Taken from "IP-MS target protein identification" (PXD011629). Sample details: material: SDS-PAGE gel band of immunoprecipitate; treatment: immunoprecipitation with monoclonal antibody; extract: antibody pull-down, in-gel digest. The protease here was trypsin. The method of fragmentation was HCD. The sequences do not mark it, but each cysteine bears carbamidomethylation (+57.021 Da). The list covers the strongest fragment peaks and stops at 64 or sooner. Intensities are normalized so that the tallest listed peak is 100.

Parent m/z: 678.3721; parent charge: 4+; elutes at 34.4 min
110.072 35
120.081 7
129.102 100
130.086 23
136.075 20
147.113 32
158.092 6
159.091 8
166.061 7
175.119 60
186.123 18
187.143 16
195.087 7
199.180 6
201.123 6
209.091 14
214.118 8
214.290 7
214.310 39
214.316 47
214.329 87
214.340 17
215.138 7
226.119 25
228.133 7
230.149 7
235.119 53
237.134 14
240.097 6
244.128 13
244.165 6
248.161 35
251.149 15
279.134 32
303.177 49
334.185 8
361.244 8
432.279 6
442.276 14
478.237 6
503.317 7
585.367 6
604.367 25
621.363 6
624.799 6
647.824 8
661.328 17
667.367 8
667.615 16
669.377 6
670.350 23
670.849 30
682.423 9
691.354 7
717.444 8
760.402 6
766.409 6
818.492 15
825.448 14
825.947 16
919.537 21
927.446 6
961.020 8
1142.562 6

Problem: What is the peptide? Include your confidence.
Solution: DKPHVNVGTIGHVDHGKTTLTAAITK
How sure: 99%

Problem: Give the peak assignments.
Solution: 110.07 imm(H) | 129.10 y1-H2O | 130.09 y1-NH3 | 147.11 y1 | 226.12 b2-H2O | 230.15 y2-H2O | 244.13 b2 | 248.16 y2 | 334.19 int(PHV) | 361.24 y3 | 432.28 y4 | 478.24 b4 | 503.32 y5 | 604.37 y6 | 621.36 y12^2 | 691.35 b6 | 717.44 y7 | 760.40 b22^3 | 818.49 y8 | 825.45 y16^2 | 825.95 y16^2+i | 919.54 y9 | 961.02 y19^2

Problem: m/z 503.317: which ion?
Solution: The ion y5 gives the peak at m/z 503.317; it corresponds to the last 5 residues (AAITK), charge 1+.

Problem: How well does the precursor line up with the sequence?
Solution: Computed m/z 678.3713, giving +1.1 ppm error.

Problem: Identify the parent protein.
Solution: Elongation factor Tu, mitochondrial (TUFM, P49411, Homo sapiens), residues 57 to 82.

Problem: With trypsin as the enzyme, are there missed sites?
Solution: 1, on the C-terminal side of K17.